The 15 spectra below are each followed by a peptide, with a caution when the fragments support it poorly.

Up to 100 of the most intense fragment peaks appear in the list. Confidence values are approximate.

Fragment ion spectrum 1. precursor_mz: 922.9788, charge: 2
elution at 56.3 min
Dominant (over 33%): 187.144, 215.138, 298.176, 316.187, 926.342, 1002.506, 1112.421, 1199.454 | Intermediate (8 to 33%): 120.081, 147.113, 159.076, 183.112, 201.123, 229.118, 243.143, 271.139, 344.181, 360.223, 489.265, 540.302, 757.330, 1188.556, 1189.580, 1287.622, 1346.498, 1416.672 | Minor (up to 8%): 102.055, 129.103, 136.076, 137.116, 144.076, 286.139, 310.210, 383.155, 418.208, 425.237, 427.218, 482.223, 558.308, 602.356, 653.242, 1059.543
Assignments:
102.055,immonium E
129.103,y1-H2O
147.113,y1
187.144,a2
201.123,internal-EV-CO
215.138,b2
229.118,internal-EV
286.139,internal-VE(cam)
298.176,b3-H2O
316.187,b3
344.181,internal-TLE
360.223,y3
489.265,y4
540.302,b5-H2O
558.308,b5
602.356,y5
1002.506,y9
1188.556,y10
1287.622,y11
1416.672,y12
ID: TITLEVE(cam)PSDTIENVK [0.75]; alternatively another sequence or form [0.25]

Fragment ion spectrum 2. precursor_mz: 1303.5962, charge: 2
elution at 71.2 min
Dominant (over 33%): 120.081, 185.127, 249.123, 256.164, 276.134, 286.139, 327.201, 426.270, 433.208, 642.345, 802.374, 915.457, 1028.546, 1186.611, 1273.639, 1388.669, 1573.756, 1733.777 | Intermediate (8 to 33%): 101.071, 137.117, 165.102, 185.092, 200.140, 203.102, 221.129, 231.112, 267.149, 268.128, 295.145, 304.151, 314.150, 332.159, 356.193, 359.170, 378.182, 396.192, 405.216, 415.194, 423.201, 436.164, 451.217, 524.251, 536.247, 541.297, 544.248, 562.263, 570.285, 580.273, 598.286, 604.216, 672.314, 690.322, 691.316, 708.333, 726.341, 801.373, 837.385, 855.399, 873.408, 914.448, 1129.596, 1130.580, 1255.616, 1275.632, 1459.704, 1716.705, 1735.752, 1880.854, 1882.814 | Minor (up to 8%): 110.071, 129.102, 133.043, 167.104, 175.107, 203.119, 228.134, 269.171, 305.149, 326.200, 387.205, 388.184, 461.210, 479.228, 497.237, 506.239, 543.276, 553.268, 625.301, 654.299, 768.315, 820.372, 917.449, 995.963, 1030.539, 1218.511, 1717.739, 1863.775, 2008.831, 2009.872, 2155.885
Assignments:
101.071,immonium Q
120.081,immonium F
133.043,immonium C(cam)
175.107,a2
185.092,b2-H2O
185.127,y1
203.102,b2
221.129,internal-TF-CO
231.112,internal-TF-H2O
249.123,internal-TF
256.164,y2
267.149,internal-FF-CO
276.134,internal-FQ
286.139,b3-H2O
295.145,internal-FF
304.151,b3
327.201,y3
378.182,internal-TFF-H2O
387.205,internal-LLC(cam)
396.192,internal-TFF
423.201,internal-FFQ
426.270,y4
433.208,b4-H2O
436.164,internal-QFC(cam)
451.217,b4
497.237,internal-TTFF
524.251,internal-TFFQ
541.297,y5
580.273,b5-H2O
598.286,b5
642.345,y6
708.333,b6-H2O
726.341,b6
802.374,y7
855.399,b7-H2O
873.408,b7
915.457,y8
995.963,y18-H2O 2+
1028.546,y9
1129.596,y10
1186.611,y11
1218.511,b10
1273.639,y12
1388.669,y13
1459.704,y14
1573.756,y15
1733.777,y16
1880.854,y17
ID: TTTFFQFC(cam)NADSGTLLC(cam)TDVAAR(+10) [0.99]
Chemical formula: C105[13C]6H170N26[15N]4O38S2
Cleavages seen: 21 of 22

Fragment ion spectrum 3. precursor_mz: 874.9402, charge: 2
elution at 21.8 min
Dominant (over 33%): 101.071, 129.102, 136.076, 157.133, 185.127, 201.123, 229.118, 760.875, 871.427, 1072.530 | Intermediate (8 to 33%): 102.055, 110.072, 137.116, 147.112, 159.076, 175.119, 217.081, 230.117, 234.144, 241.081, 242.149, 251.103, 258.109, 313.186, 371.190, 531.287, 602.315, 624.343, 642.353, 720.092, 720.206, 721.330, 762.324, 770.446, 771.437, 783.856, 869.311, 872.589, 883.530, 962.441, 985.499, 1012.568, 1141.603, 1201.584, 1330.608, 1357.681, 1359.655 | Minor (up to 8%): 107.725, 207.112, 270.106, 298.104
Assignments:
102.055,immonium E
110.072,immonium H
129.102,y1-H2O
136.076,immonium Y
147.112,y1
201.123,a2
229.118,b2
234.144,y2
624.343,y5-H2O
642.353,y5
760.875,y12 2+
770.446,y6
883.530,y7
1012.568,y8
1141.603,y9
1357.681,y11
ID: VEYSEEELKTH(cam)ISK [0.70]; alternatively another sequence or form [0.30]

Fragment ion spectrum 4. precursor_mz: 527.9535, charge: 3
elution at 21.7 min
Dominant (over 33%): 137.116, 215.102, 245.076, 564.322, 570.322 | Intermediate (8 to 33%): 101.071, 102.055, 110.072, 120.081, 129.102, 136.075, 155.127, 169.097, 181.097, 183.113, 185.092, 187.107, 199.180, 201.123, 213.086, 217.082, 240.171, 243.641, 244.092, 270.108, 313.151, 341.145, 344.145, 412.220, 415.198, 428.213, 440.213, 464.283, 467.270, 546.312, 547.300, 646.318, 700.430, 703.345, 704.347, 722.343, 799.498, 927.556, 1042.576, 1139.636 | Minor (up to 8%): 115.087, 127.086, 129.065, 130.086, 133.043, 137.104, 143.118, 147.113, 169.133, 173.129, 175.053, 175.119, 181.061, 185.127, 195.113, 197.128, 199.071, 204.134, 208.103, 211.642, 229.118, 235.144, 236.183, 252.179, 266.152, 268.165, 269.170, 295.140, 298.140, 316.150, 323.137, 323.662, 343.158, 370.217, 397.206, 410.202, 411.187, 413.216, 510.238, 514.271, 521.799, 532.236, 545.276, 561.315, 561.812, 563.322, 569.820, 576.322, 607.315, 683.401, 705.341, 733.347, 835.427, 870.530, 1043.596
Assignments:
102.055,immonium E
137.116,y1-H2O
155.127,y1
187.107,a2
215.102,b2
244.092,internal-DGA
269.170,y2
270.108,internal-PDG
295.140,internal-PTN-H2O
313.151,internal-PTN
316.150,a3
341.145,internal-PDGA
343.158,internal-DGAV
344.145,b3
370.217,y3
410.202,internal-PPTN
440.213,internal-PDGAV
464.283,y9 2+
467.270,y4
521.799,y10 2+
546.312,y5-H2O
547.300,y5-NH3
561.315,y11-H2O 2+
561.812,y11-NH3 2+
564.322,y5
570.322,y11 2+
576.322,internal-PDGAVK(+8)
683.401,y6-NH3
700.430,y6
799.498,y7
870.530,y8
927.556,y9
1042.576,y10
1139.636,y11
ID: VDEVPDGAVK(+8)PPTNK(+8) [0.99]
Chemical formula: C56[13C]12H112N14[15N]4O24
Cleavages seen: 13 of 14

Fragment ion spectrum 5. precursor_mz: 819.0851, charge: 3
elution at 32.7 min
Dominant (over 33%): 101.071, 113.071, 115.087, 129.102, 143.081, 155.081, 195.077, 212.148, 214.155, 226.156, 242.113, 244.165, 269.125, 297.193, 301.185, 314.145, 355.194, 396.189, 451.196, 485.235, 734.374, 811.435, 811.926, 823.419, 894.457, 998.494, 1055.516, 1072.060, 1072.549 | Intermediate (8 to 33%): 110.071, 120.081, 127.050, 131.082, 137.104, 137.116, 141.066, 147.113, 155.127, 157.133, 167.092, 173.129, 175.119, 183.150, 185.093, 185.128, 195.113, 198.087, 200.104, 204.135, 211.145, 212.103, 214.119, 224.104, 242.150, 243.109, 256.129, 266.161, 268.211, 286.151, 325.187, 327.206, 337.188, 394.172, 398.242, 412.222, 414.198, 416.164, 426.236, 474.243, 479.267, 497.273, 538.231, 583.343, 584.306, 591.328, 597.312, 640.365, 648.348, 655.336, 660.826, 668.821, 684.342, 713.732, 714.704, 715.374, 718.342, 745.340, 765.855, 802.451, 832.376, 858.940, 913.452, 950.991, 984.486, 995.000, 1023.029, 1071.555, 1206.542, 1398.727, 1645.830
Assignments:
110.071,immonium H
115.087,a2
129.102,y1-H2O
143.081,b2
147.113,y1
200.104,b3
224.104,internal-PGS-H2O
226.156,y2-H2O
242.113,internal-PGS
243.109,internal-AGN
244.165,y2
256.129,internal-SAP
269.125,internal-GNP
286.151,a4
314.145,b4
355.194,y3-H2O
394.172,b5-NH3
426.236,internal-PGSLA
451.196,b6-NH3
497.273,internal-PGSLAA
538.231,b7-NH3
583.343,y5
648.348,internal-PIDH(cam)K
823.419,y14 2+
858.940,y15 2+
894.457,y16 2+
950.991,y17 2+
998.494,y9
1023.029,y19 2+
1071.555,y20 2+
1072.060,y20 2+ isotope
1645.830,y14
ID: AAGNPGSLAAPIDH(cam)KPC(cam)SAPLEPK [0.30]; alternatively AAGNPGSLAAPIDHKPC(cam)SAPLE(cam)PK [0.15]; alternatively AAGNPGSLAAPIDHK(cam)PC(cam)SAPLEPK [0.15]; alternatively AAGNPGSLAAPID(cam)HKPC(cam)SAPLEPK [0.10]; alternatively another sequence or form [0.30]
Localization is not certain.

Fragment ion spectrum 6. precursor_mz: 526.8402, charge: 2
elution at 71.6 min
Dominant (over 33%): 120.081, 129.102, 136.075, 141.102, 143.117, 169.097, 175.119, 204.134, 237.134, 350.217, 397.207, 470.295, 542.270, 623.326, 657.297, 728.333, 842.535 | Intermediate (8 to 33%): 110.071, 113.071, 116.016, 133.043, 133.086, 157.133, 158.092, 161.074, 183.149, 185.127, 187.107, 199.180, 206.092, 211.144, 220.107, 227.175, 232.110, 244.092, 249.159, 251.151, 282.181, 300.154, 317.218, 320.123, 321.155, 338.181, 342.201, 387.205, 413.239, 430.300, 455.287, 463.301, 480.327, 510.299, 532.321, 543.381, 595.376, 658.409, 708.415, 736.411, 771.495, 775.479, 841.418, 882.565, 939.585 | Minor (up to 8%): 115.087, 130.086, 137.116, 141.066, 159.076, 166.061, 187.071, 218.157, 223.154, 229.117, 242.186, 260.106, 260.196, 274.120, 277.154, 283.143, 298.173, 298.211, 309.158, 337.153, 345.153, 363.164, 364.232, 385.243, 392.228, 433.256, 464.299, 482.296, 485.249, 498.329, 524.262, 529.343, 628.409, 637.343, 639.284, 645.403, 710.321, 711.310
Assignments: none
ID: unidentified

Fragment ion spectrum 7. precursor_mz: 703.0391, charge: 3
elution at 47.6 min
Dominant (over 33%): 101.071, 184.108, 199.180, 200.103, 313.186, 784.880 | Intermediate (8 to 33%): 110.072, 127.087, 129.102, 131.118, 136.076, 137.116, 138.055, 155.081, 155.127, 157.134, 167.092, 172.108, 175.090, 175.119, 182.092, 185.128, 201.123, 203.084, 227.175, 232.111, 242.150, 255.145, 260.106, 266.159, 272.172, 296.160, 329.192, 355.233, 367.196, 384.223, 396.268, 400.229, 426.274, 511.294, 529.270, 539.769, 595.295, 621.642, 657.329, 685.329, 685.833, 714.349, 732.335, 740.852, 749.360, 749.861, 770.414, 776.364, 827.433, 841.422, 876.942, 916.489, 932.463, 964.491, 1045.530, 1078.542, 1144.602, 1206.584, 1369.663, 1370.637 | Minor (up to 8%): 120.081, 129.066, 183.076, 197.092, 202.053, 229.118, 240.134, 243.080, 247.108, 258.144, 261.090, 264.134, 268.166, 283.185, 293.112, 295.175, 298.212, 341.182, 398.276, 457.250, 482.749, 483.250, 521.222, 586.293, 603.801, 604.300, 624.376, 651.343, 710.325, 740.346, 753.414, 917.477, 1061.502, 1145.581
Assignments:
101.071,immonium Q
110.072,immonium H
136.076,immonium Y
175.119,y1
199.180,a2
227.175,b2
255.145,y2-NH3
272.172,y2
313.186,internal-LQA
355.233,b3
384.223,internal-QALA
398.276,a4
400.229,y3
426.274,b4
482.749,y7 2+
483.250,y7 2+ isotope
529.270,y4
539.769,y8 2+
595.295,y9-NH3 2+
603.801,y9 2+
604.300,y9 2+ isotope
657.329,y5
685.329,y10 2+
685.833,y10 2+ isotope
740.852,y11-NH3 2+
749.360,y11 2+
749.861,y11 2+ isotope
770.414,y6
776.364,y12-NH3 2+
784.880,y12 2+
841.422,y13 2+
876.942,y14 2+
932.463,y15-NH3 2+
964.491,y7
1061.502,y8-NH3
1078.542,y8
1206.584,y9
1369.663,y10
ID: LLQALAQYQNH(cam)LQEQPR [0.60]; alternatively LLQALAQYQNHLQE(cam)QPR [0.15]; alternatively another sequence or form [0.25]
Localization is not certain.

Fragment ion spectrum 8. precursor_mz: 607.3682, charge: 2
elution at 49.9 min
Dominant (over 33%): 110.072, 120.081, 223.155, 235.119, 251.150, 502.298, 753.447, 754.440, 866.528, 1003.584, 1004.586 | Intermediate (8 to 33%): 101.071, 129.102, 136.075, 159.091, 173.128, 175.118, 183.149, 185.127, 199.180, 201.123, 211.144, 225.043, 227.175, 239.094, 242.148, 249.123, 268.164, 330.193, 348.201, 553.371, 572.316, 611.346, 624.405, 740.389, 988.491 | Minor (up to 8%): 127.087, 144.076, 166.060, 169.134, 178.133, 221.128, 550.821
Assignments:
110.072,immonium H
183.149,a2
185.127,y1
211.144,b2
223.155,internal-HL-CO
235.119,internal-PH
242.148,y2
251.150,internal-HL
330.193,b3-H2O
348.201,b3
502.298,y9 2+
550.821,y10 2+
553.371,y5
572.316,b5-H2O
624.405,y6
753.447,y7
866.528,y8
1003.584,y9
1004.586,y9 isotope
ID: LPHLEAVVIGR(+10) [0.99]
Chemical formula: C49[13C]6H94N12[15N]4O14
Cleavages seen: 8 of 10

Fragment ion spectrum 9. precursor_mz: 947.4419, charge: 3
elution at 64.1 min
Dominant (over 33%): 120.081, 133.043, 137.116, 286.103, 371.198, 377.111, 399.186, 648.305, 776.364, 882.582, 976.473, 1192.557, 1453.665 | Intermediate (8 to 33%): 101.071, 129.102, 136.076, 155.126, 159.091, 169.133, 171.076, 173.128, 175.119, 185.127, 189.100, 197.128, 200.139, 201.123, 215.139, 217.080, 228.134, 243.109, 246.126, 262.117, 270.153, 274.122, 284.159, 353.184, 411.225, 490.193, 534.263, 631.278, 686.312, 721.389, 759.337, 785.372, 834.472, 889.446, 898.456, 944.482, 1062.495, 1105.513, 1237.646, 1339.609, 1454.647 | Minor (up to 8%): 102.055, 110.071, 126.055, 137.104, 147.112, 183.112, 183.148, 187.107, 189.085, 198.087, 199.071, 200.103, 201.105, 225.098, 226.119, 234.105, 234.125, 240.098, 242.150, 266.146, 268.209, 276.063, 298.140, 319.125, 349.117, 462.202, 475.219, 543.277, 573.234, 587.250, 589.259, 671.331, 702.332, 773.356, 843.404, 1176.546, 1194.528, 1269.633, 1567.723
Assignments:
101.071,immonium Q
102.055,immonium E
120.081,immonium F
133.043,immonium C(cam)
136.076,immonium Y
137.116,y1-H2O
155.126,y1
169.133,internal-PV-CO
173.128,internal-SI-CO
183.112,internal-SI-H2O
187.107,internal-VS
189.085,a2
197.128,internal-PV
199.071,b2-H2O
200.103,internal-AQ
200.139,internal-NI-CO
201.123,internal-SI
217.080,b2
228.134,internal-NI
234.125,internal-NF-CO
242.150,internal-IQ
243.109,internal-QN
246.126,internal-C(cam)L-CO
262.117,internal-NF
270.153,y2
274.122,internal-C(cam)L
276.063,internal-DC(cam)
284.159,internal-PVS
349.117,a3
353.184,y3-H2O
371.198,y3
377.111,b3
462.202,a4
490.193,b4
534.263,y4
543.277,internal-PVSSTA
587.250,b5
631.278,y5-NH3
648.305,y5
686.312,b6
759.337,y6-NH3
773.356,b7
776.364,y6
889.446,y7
976.473,y8
1105.513,y9
1192.557,y10
1339.609,y11
1453.665,y12
ID: TDC(cam)LPVSSTAQNINFSESIQNYTDK(+8) [0.99]
Chemical formula: C113[13C]6H186N30[15N]2O46S
Cleavages seen: 18 of 24

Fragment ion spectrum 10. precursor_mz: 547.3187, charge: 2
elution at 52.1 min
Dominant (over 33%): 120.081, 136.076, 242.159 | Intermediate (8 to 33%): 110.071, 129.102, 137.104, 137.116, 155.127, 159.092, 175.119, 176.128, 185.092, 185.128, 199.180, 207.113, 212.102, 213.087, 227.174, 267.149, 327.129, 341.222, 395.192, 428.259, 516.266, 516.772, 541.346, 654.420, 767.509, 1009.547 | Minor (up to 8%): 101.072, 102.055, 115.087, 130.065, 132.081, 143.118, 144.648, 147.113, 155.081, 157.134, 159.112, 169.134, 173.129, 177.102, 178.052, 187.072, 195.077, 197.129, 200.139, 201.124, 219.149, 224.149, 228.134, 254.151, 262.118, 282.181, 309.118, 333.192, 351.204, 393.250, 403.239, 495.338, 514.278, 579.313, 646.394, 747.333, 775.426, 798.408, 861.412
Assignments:
137.116,y1-H2O
155.127,y1
185.092,a2
195.077,b2-H2O
213.087,b2
224.149,y2-H2O
242.159,y2
309.118,b3-H2O
327.129,b3
341.222,y3
428.259,y4
541.346,y5
654.420,y6
767.509,y7
ID: DPNLLLSVSK(+8) [0.99]
Chemical formula: C42[13C]6H84N10[15N]2O16
Cleavages seen: 8 of 9

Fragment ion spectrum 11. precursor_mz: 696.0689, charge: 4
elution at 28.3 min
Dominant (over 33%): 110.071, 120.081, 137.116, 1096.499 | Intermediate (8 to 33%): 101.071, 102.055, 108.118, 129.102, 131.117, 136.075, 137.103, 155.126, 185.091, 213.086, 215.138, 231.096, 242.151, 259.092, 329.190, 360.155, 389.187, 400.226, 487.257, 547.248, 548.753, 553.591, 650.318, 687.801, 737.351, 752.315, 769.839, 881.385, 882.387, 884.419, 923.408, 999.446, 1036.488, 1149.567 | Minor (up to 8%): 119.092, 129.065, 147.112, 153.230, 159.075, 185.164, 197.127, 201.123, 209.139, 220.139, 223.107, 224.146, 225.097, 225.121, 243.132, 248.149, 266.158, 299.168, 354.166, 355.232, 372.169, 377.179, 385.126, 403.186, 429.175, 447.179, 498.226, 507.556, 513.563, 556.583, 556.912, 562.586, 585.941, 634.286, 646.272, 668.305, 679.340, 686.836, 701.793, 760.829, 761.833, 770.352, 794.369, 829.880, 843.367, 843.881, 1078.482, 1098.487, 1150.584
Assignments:
102.055,immonium E
110.071,immonium H
120.081,immonium F
136.075,immonium Y
137.116,y1-H2O
155.126,y1
159.075,internal-SA
185.091,internal-PD-CO
213.086,internal-PD
215.138,internal-EL-CO
224.146,y2-H2O
225.097,internal-SH
225.121,internal-EL-H2O
231.096,internal-EE-CO
243.132,internal-EL
248.149,b2-H2O
259.092,internal-EE
266.158,b2
329.190,y3
360.155,internal-FPD
385.126,internal-C(cam)SH
400.226,y4
487.257,y5
513.563,b12 3+
548.753,y10 2+
562.586,b13 3+
634.286,y16 3+
650.318,y6
737.351,y7
760.829,b12-H2O 2+
769.839,b12 2+
843.367,b13 2+
881.385,b7
882.387,y22 3+
884.419,y8
999.446,y9
1078.482,y10-H2O
1096.499,y10
ID: K(+8)EELEEDHK(+8)C(cam)SHFPDFSYSASSK(+8) [0.99]
Chemical formula: C101[13C]18H173N25[15N]6O43S
Cleavages seen: 13 of 22

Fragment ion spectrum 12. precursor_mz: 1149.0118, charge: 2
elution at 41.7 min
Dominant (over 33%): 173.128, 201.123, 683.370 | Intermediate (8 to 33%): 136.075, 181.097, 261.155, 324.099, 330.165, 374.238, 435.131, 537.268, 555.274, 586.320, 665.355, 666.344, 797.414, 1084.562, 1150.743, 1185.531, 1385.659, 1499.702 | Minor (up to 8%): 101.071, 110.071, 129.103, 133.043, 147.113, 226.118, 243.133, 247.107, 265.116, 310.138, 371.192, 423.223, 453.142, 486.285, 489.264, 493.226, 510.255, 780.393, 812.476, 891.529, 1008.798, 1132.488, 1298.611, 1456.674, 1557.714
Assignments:
129.103,y1-H2O
133.043,immonium C(cam)
136.075,immonium Y
147.113,y1
173.128,a2
201.123,b2
243.133,internal-LE
261.155,y2
310.138,internal-PPD
324.099,internal-YC(cam)
330.165,b3
374.238,y3
423.223,internal-PPDL
435.131,internal-EYC(cam)-H2O
453.142,internal-EYC(cam)
489.264,y4
493.226,b4
537.268,internal-PPDLN
586.320,y5
665.355,y6-H2O
666.344,y6-NH3
683.370,y6
780.393,y7-NH3
797.414,y7
1185.531,y10
1298.611,y11
1385.659,y12
1456.674,y13
1557.714,y14
ID: SLEYC(cam)STASIDSE(cam)NPPDLNK [0.40]; alternatively SLEYC(cam)STASID(cam)SENPPDLNK [0.35]; alternatively another sequence or form [0.25]
Localization is not certain.

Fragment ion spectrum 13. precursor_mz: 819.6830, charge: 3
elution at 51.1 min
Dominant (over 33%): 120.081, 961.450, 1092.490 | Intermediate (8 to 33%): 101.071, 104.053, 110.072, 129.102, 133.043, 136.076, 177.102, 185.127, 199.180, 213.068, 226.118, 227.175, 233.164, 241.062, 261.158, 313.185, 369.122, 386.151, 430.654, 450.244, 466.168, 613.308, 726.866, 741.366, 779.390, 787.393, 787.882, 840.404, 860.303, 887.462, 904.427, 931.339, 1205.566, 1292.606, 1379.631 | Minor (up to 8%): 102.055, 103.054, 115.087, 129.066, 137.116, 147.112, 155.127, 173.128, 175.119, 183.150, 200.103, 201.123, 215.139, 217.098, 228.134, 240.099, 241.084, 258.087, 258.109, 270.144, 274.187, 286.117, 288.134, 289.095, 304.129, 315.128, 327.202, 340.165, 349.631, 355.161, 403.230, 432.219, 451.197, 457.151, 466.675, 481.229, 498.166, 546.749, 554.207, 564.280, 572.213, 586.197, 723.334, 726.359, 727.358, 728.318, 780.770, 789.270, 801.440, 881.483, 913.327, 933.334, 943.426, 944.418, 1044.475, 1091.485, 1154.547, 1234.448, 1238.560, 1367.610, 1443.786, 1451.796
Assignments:
101.071,immonium Q
102.055,immonium E
104.053,immonium M
110.072,immonium H
120.081,immonium F
129.066,internal-GA
133.043,a1
136.076,immonium Y
173.128,internal-SL-CO
185.127,y1
200.103,internal-GAA
201.123,internal-SL
226.118,internal-PQ
240.099,internal-QE-H2O
258.109,internal-QE
289.095,internal-C(cam)GA
313.185,y2
315.128,internal-QEG
355.161,internal-PQE
369.122,b3-NH3
386.151,b3
450.244,y3
481.229,y7 2+
498.166,b4-NH3
546.749,y8 2+
554.207,b5-H2O
572.213,b5
613.308,y4
741.366,y5
789.270,b7
860.303,b8
904.427,y6
913.327,b9-H2O
931.339,b9
943.426,y16 2+
944.418,y7-NH3
961.450,y7
1091.485,y19-H2O 2+
1092.490,y8
1205.566,y9
1292.606,y10
1379.631,y11
ID: C(cam)PQEGC(cam)GAAFSSLMGYQYHQR(+10) [0.99]
Chemical formula: C97[13C]6H151N27[15N]4O33S3
Cleavages seen: 16 of 20

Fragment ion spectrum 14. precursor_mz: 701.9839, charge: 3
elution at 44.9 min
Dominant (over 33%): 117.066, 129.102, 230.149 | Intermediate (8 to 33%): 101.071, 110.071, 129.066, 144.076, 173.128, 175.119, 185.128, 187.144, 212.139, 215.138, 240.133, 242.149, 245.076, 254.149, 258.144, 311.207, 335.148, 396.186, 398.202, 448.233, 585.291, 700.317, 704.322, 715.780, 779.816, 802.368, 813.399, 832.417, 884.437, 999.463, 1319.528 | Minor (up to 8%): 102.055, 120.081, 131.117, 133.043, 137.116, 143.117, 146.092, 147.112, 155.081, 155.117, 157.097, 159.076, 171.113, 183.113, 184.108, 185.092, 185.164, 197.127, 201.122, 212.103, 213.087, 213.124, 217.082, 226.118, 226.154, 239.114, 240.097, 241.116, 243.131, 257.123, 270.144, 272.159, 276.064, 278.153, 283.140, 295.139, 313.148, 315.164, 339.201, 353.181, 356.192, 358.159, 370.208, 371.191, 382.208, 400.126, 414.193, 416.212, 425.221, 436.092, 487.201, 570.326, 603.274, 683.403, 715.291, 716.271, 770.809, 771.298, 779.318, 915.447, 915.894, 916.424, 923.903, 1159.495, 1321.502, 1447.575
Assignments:
101.071,immonium Q
110.071,immonium H
117.066,a1
133.043,immonium C(cam)
143.117,internal-LG-CO
159.076,internal-GT
171.113,internal-LG
175.119,y1
185.128,internal-AI
187.144,internal-TI-CO
197.127,internal-TI-H2O
215.138,internal-TI
230.149,a2
240.133,b2-H2O
242.149,internal-IQ
254.149,internal-LGT-H2O
257.123,internal-QQ
258.144,b2
272.159,internal-LGT
276.064,internal-C(cam)D
315.164,b3
335.148,y2
370.208,internal-IQQ
398.202,b4-H2O
416.212,b4
436.092,internal-C(cam)C(cam)D
448.233,y3
585.291,y4
700.317,y5
715.291,y11-H2O 2+
715.780,y11-NH3 2+
779.318,y12-H2O 2+
779.816,y12-NH3 2+
813.399,y6
884.437,y7
923.903,y15 2+
999.463,y8
1159.495,y9
1319.528,y10
1447.575,y11
ID: (cam)-SLGTIQQC(cam)C(cam)DAIDHLC(cam)R [0.70]; alternatively another sequence or form [0.30]

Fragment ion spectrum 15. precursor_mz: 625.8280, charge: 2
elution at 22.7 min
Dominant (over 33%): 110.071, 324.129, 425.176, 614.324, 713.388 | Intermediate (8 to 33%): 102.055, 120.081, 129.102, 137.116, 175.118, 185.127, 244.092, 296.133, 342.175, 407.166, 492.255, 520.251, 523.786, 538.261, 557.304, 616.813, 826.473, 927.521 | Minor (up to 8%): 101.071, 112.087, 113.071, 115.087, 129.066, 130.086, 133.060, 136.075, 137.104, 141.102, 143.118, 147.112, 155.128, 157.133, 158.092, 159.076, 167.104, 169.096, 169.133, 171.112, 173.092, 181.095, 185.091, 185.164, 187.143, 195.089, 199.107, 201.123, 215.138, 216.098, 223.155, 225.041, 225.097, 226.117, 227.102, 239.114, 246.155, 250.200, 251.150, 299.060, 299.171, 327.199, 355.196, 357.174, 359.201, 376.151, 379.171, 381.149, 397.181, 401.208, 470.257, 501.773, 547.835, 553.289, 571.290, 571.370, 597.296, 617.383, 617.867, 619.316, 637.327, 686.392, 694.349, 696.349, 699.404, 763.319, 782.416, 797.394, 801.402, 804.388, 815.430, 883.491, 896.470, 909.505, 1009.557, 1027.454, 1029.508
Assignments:
110.071,immonium H
112.087,immonium R-NH3
158.092,y1-NH3
159.076,a2
171.112,internal-PT-CO
175.118,y1
181.095,internal-PT-H2O
185.091,internal-PS
187.143,internal-TL-CO
199.107,internal-PT
215.138,internal-TL
239.114,internal-HT
296.133,a3
324.129,b3
342.175,y3-NH3
355.196,internal-VGPT
359.201,y3
397.181,a4
407.166,b4-H2O
425.176,b4
520.251,b5-H2O
523.786,y10-H2O 2+
538.261,b5
557.304,y5
597.296,y6-NH3
614.324,y6
619.316,b6-H2O
637.327,b6
694.349,b7
713.388,y7
826.473,y8
909.505,y9-H2O
927.521,y9
ID: (fo)-SAHTLVGPTPSR [0.65]; alternatively S(fo)AHTLVGPTPSR [0.20]; alternatively another sequence or form [0.15]
Localization is not certain.

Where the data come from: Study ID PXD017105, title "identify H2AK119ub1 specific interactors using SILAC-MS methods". The sample originates from Homo sapiens. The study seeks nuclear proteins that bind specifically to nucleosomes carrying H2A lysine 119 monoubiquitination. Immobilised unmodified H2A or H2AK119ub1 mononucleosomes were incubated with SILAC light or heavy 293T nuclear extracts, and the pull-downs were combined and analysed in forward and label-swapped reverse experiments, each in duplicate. Experimental condition: strain: HEK293T; material: nuclear extract pull-down; extract: mononucleosome pull-down, in-gel digest; bait: H2AK119ub1 mononucleosome and unmodified H2A mononucleosome mixed. Proteins were subjected to digestion with trypsin. Acquisition: HCD on Q Exactive.